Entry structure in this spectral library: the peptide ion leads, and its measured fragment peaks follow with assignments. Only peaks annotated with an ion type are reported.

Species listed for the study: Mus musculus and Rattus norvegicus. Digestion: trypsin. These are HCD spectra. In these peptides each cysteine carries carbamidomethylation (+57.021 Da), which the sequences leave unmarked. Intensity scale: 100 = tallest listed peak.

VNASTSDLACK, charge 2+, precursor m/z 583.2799
(129.10,52) <y1-H2O>
(130.09,12) <y1-NH3>
(147.11,28) <y1>
(158.09,18) <int(NA-CO)>
(159.08,13) <int(AS)>
(186.09,17) <int(NA)>
(186.12,12) <a2>
(197.09,27) <b2-NH3>
(214.12,100) <b2>
(285.16,25) <b3>
(307.14,46) <y2>
(378.18,30) <y3>
(491.27,27) <y4>
(606.29,12) <y5>
(693.32,34) <y6>
(794.37,56) <y7>
(881.40,84) <y8>
(934.43,8) <y9-H2O>
(952.44,80) <y9>
(1066.48,19) <y10>
Certainty: confident

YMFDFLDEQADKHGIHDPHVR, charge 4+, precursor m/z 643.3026
(102.06,18) <imm E>
(110.07,17) <imm H>
(120.08,80) <imm F>
(136.08,76) <imm Y>
(175.12,26) <y1>
(187.07,10) <int(AD)>
(235.11,18) <int(FD-CO)>
(263.10,35) <int(FD)>
(267.12,100) <a2>
(295.11,21) <b2>
(410.17,16) <int(FDF)>
(508.30,97) <y4>
(623.32,15) <y5>
(672.00,16) <y17+++>
(710.34,18) <y18+++>
(759.37,18) <y19+++>
(819.90,17) <y14++>
(877.42,34) <y15++>
(930.49,12) <y8>
(933.96,14) <y16++>
(1067.54,10) <y9>
Certainty: confident

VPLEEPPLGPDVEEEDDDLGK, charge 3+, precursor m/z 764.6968
(129.10,70) <y1-H2O>
(147.11,33) <y1>
(204.13,72) <y2>
(270.11,100) <int(GPD)>
(317.22,29) <y3>
(568.30,71) <b5>
(577.29,45) <int(PPLGPD)>
(665.35,48) <b6>
(791.34,40) <y7>
(875.49,70) <b8>
(920.38,74) <y8>
(932.51,58) <b9>
(1049.42,72) <y9>
(1050.44,31) <y9 iso1>
(1144.58,42) <b11>
Certainty: confident